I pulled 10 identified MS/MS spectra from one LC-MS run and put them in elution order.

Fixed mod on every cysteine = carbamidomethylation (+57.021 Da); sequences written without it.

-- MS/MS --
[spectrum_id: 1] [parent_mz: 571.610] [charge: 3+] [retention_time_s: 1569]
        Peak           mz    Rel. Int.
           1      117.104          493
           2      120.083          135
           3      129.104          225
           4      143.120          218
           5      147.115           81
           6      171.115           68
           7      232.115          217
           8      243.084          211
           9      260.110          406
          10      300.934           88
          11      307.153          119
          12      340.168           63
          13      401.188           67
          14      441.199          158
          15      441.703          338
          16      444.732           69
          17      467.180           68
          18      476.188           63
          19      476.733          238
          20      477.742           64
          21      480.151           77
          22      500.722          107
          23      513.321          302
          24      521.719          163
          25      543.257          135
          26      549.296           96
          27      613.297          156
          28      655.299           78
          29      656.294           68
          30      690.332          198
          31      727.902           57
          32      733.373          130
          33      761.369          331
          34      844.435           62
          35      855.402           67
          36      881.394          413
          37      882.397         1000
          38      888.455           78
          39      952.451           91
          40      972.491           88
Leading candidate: REGEAFAPGANPM(ox)HGR (90%)
Explained peaks: y5 = 613.297; y5++ = 307.153; y8 = 855.402; y9 = 952.451; y9++ = 476.733; b5 = 543.257; b6 = 690.332; b7 = 761.369; y5-CH4SO = 549.296; y9-CH4SO = 888.455; y9-CH4SO++ = 444.732; a7 = 733.373; int PGAN = 340.168; Imm-F = 120.083

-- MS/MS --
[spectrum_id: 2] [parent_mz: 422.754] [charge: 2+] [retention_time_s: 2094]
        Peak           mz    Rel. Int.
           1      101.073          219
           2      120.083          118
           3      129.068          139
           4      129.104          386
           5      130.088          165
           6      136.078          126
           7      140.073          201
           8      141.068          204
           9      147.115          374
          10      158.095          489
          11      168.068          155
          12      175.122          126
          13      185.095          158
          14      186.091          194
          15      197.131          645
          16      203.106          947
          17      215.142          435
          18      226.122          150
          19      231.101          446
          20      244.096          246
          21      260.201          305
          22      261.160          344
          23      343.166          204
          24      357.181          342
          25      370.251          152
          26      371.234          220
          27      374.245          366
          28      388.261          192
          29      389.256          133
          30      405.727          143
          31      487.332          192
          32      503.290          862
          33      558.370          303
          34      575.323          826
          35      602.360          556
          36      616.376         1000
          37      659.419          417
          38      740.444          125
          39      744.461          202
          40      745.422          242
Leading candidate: NATAILGGK (99%)
Explained peaks: y1 = 147.115; y3 = 261.160; y4 = 374.245; y5 = 487.332; y6 = 558.370; y7 = 659.419; b2 = 186.091; y1-H2O = 129.104; y1-NH3 = 130.088; a2 = 158.095
Likely also present: TELDQLK [z=2] - b2 = 231.101; y2 = 260.201; y3 = 388.261; y4 = 503.290; y5 = 616.376; y6 = 745.422

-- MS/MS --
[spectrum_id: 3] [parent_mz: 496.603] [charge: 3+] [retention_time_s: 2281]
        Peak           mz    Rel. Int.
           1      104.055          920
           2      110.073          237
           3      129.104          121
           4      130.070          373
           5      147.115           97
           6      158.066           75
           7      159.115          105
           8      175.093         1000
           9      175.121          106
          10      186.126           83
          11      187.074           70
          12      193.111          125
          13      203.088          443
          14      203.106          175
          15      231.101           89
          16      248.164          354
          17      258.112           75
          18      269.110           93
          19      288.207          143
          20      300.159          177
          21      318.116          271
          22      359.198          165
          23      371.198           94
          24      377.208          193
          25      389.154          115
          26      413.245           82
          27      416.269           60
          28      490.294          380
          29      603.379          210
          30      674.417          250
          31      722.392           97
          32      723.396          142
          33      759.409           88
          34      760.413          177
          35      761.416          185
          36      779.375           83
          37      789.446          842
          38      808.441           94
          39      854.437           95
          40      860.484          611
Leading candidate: KEATGELDEVQIR (90%)
Explained peaks: y1 = 175.121; y2 = 288.207; y3 = 416.269; y6 = 759.409; y6-H2O++ = 371.198

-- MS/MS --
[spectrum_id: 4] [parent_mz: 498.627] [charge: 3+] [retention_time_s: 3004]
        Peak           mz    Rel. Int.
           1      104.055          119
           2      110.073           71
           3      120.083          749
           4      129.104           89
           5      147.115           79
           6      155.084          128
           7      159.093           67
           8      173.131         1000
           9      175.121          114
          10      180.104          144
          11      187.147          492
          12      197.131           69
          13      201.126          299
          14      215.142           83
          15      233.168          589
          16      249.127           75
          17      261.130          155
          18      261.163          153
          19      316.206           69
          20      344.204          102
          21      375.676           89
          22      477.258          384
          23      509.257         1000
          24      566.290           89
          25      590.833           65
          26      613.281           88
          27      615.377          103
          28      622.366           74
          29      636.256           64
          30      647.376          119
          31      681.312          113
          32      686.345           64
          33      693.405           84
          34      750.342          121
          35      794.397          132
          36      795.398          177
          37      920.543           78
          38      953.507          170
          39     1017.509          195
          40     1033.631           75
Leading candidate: SILM(ox)LGGIGTM(ox)LKK (90%)
Explained peaks: y1 = 147.115; y6 = 693.405; y9 = 920.543; y10 = 1033.631; y11++ = 590.833; y12++ = 647.376; b2 = 201.126; y1-H2O = 129.104; y12-CH4SO++ = 615.377; a2 = 173.131; Imm-M = 104.055

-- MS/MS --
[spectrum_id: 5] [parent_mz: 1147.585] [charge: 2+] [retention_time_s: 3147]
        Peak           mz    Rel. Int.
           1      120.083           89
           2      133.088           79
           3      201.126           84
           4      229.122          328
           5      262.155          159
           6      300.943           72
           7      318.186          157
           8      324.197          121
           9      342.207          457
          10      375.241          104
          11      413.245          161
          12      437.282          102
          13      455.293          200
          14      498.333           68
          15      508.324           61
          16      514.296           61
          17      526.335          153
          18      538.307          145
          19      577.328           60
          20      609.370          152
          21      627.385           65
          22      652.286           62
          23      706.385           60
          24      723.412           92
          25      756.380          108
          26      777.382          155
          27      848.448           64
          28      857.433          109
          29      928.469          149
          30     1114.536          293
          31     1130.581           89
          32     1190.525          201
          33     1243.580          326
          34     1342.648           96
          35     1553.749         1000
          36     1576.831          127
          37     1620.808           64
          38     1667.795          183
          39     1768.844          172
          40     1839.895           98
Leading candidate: EVILATNPNVEGEATSMYISR (99%)
Explained peaks: y2 = 262.155; y3 = 375.241; y4 = 538.307; y6 = 756.380; y7 = 857.433; y8 = 928.469; y10 = 1114.536; y11 = 1243.580; y12 = 1342.648; y14 = 1553.749; y14++ = 777.382; y15 = 1667.795; y16 = 1768.844; y17 = 1839.895; b2 = 229.122; b3 = 342.207; b4 = 455.293; b5 = 526.335; b6 = 627.385; b3-H2O = 324.197; b4-H2O = 437.282; b5-H2O = 508.324; b6-H2O = 609.370; b7-H2O = 723.412; a2 = 201.126; a5 = 498.333

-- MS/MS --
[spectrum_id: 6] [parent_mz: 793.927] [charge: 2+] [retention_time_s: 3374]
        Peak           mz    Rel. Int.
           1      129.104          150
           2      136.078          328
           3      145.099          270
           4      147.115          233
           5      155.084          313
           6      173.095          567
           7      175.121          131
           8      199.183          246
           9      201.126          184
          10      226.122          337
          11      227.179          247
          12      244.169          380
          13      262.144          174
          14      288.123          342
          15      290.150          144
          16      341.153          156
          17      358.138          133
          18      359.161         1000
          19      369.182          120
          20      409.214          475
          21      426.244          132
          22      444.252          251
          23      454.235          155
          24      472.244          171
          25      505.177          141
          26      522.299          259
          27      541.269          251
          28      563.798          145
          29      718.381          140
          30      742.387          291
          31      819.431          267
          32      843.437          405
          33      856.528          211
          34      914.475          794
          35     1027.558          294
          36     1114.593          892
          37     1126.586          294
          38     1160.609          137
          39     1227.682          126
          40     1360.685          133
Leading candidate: ATADISIATGYIFDK via the M+1 peak (90%)
Explained peaks: y1 = 147.115; y2 = 262.144; y3 = 409.214; y4 = 522.299; y6 = 742.387; y7 = 843.437; y8 = 914.475; y9 = 1027.558; y10 = 1114.593; y11 = 1227.682; b2 = 173.095; b4 = 359.161; b5 = 472.244; y1-H2O = 129.104; b2-H2O = 155.084; b3-H2O = 226.122; b4-H2O = 341.153; b5-H2O = 454.235; b6-H2O = 541.269; a2 = 145.099; a5 = 444.252; int IS = 201.126; int TAD = 288.123; Imm-Y = 136.078

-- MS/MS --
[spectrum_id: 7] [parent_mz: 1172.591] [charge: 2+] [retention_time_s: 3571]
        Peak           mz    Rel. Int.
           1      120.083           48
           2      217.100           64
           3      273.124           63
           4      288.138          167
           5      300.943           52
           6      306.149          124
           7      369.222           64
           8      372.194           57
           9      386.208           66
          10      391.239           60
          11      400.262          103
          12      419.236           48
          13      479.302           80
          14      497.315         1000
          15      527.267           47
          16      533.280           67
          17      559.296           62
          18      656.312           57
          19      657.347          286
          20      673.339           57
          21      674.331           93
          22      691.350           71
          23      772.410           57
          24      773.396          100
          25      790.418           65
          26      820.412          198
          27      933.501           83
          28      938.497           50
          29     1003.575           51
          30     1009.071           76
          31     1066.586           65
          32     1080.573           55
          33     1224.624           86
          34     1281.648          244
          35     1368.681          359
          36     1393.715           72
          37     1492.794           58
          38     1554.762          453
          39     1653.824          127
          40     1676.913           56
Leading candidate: FSALNSAVWSGGSFIYCPPGVK (99%)
Explained peaks: y4 = 400.262; y5 = 497.315; y6 = 657.347; y7 = 820.412; y8 = 933.501; y9 = 1080.573; y11 = 1224.624; y12 = 1281.648; y13 = 1368.681; y14 = 1554.762; y15 = 1653.824; b3 = 306.149; b4 = 419.236; b5 = 533.280; b7 = 691.350; b8 = 790.418; b2-H2O = 217.100; b3-H2O = 288.138; b7-H2O = 673.339; b7-NH3 = 674.331; b8-H2O = 772.410; b8-NH3 = 773.396; a4 = 391.239; int NSA = 273.124; int NSAV = 372.194; int SALN = 386.208; Imm-F = 120.083

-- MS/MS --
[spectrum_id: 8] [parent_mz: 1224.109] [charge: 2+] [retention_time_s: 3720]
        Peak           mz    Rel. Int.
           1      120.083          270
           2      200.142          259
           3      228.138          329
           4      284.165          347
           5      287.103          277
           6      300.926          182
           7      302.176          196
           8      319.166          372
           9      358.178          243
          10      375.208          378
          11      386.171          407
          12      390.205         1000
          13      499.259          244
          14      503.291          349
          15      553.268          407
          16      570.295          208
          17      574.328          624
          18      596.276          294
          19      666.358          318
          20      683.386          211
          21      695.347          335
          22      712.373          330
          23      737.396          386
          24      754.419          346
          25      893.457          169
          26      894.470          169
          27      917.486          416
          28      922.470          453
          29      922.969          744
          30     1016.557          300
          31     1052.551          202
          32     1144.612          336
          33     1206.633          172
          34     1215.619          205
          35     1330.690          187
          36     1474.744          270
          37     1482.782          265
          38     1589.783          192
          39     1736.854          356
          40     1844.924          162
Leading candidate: NGNVLNVFDGSWSQQNIAIAGDK (90%)
Explained peaks: y3 = 319.166; y4 = 390.205; y5 = 503.291; y6 = 574.328; y11 = 1144.612; y12 = 1330.690; y14 = 1474.744; y15 = 1589.783; y16 = 1736.854; prec-NH3++ = 1215.619; Imm-F = 120.083

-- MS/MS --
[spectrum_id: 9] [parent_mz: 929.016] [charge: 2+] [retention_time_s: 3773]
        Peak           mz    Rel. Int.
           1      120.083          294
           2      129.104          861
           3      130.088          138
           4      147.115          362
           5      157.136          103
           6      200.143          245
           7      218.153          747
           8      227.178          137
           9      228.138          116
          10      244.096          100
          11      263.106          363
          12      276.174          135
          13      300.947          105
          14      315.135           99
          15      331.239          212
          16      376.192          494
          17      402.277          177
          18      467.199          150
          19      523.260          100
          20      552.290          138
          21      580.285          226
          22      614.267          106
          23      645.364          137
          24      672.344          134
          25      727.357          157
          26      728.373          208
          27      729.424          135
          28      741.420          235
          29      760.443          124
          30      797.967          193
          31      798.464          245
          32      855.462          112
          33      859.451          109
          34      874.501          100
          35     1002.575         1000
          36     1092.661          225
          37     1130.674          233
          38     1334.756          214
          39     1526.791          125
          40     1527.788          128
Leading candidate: FDIFGFKPFINEAIAK (99%)
Explained peaks: y1 = 147.115; y2 = 218.153; y3 = 331.239; y4 = 402.277; y6 = 645.364; y9 = 1002.575; y10 = 1130.674; y12 = 1334.756; y13++ = 741.420; y14++ = 797.967; b2 = 263.106; b3 = 376.192; b4 = 523.260; b5 = 580.285; b6 = 727.357; b12++ = 728.373; b13 = 1526.791; y1-H2O = 129.104; y1-NH3 = 130.088; y2-H2O = 200.143; a5 = 552.290; int IN = 228.138; int NE = 244.096; int FK = 276.174; int NEA = 315.135; int PFINEA = 672.344; Imm-F = 120.083; y14++ M+1 = 798.464; b13 M+1 = 1527.788

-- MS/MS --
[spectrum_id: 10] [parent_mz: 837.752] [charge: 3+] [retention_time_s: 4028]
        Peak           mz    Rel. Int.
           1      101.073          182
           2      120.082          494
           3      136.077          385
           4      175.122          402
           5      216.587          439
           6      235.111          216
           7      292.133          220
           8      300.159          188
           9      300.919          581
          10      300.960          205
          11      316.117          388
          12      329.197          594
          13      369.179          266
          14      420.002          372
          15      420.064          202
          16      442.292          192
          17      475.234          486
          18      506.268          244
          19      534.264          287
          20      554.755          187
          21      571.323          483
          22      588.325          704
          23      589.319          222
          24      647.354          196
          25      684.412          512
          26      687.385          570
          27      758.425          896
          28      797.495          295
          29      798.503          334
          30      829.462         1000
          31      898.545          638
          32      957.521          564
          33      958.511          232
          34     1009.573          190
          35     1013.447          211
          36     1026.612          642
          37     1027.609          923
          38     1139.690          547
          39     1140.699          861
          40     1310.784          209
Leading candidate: YQDETGAFTIAEDLQAAVINADR (90%)
Explained peaks: y1 = 175.122; y4 = 475.234; y6 = 687.385; y7 = 758.425; y8 = 829.462; y9 = 957.521; b2 = 292.133; int AED = 316.117; Imm-Q = 101.073; Imm-F = 120.082; Imm-Y = 136.077
Likely also present: FSEGLLQTLIEIGPR [z=2] - b2 = 235.111; y3 = 329.197; b5 = 534.264; y5 = 571.323; y6 = 684.412; y7 = 797.495; y8 = 898.545; y9 = 1026.612; y10 = 1139.690

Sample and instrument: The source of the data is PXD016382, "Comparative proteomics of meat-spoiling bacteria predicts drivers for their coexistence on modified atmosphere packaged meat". Recorded for this sample: material: bacterial cells; medium: meat simulation medium; time: exponential growth phase. Proteolysis was carried out with trypsin. Instrument: Q Exactive HF-X, HCD.